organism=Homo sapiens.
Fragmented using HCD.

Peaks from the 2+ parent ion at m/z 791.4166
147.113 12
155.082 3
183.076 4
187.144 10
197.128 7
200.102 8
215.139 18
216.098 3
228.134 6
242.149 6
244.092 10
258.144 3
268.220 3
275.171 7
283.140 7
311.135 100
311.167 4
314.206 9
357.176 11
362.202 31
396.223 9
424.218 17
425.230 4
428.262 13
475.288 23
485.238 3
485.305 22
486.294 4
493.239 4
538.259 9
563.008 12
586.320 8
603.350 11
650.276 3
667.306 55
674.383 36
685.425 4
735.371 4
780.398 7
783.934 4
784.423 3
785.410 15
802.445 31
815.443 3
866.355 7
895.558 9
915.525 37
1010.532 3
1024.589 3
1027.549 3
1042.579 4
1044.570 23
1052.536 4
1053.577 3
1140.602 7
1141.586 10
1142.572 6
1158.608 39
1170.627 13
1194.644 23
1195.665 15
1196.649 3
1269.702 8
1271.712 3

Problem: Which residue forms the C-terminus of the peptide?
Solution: Lysine, symbol K.

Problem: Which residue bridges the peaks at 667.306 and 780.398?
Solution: Gap 113.092: leucine or isoleucine (L/I), residue mass 113.084.

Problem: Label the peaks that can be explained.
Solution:
- y1, 147.113
- a2, 155.082
- b2, 183.076
- AQ internal, 200.102
- SQ internal, 216.098
- LN internal, 228.134
- QL internal, 242.149
- NE internal, 244.092
- y2-NH3, 258.144
- y2, 275.171
- a3, 283.140
- b3, 311.135
- LNE internal, 357.176
- y3, 362.202
- a4, 396.223
- b4, 424.218
- y4, 475.288
- QLNE internal, 485.238
- b5, 538.259
- y5-NH3, 586.320
- y5, 603.350
- b6-NH3, 650.276
- b6, 667.306
- y6, 674.383
- b7, 780.398
- y7-H2O, 784.423
- y7-NH3, 785.410
- y7, 802.445
- y8, 915.525
- y9-NH3, 1027.549
- y9, 1044.570
- y10-H2O, 1140.602
- y10-NH3, 1141.586
- y10, 1158.608
- y11, 1271.712

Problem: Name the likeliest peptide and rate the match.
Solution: [-17.0265]-QAQLNELQAQLSQK
Certainty: 99%

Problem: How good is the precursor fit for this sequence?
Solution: Since the calculated m/z is 791.4152, the error works out to +1.8 ppm.

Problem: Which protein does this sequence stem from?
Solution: Nuclear mitotic apparatus protein 1 (NUMA1, Q14980), residues 1590 to 1603.

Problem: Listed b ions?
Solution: b2, b3, b4, b5, b6 and b7.

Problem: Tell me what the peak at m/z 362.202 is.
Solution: The ion y3 gives the peak at m/z 362.202; it corresponds to the last 3 residues (SQK), charge 1+.